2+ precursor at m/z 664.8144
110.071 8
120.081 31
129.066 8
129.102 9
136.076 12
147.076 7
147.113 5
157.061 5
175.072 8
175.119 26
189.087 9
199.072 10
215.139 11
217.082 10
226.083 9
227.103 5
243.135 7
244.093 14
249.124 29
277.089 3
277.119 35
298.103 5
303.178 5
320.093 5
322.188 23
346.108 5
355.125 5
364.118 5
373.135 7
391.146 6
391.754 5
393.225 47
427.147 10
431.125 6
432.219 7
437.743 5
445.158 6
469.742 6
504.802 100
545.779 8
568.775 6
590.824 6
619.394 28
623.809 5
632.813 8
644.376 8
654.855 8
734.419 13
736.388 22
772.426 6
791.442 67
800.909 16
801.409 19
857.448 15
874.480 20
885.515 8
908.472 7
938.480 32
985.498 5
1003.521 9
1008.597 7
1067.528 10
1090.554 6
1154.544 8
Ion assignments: [(120.081, "imm(F)"), (147.076, "a2"), (157.061, "b2-H2O"), (175.072, "b2"), (175.119, "y1"), (244.093, "b3-H2O"), (320.093, "int(M[Oxidation]GD)"), (322.188, "y2"), (346.108, "int(SEM[Oxidation]-H2O)"), (364.118, "int(SEM[Oxidation])"), (373.135, "b4-H2O"), (391.146, "b4"), (393.225, "y3"), (437.743, "y8-CH4SO 2+"), (469.742, "y8 2+"), (568.775, "y10-H2O 2+"), (619.394, "y5"), (632.813, "prec-CH4SO 2+"), (734.419, "y6"), (791.442, "y7"), (874.480, "y8-CH4SO"), (938.480, "y8"), (1003.521, "y9-CH4SO"), (1067.528, "y9"), (1090.554, "y10-CH4SO"), (1154.544, "y10")]
Leading candidate: SSSEM[Oxidation]GDLLAFR
Match confidence: confident
Modified residues: oxidation on M5 | Formula: C55H89N15O21S | Precursor error: +4.8 ppm | Explained intensity: 47% | Precursor neutral mass: 1327.614 Da | Order not fixed by the main ion series: none

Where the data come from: The sample was taken from Homo sapiens. Fragmentation type: HCD.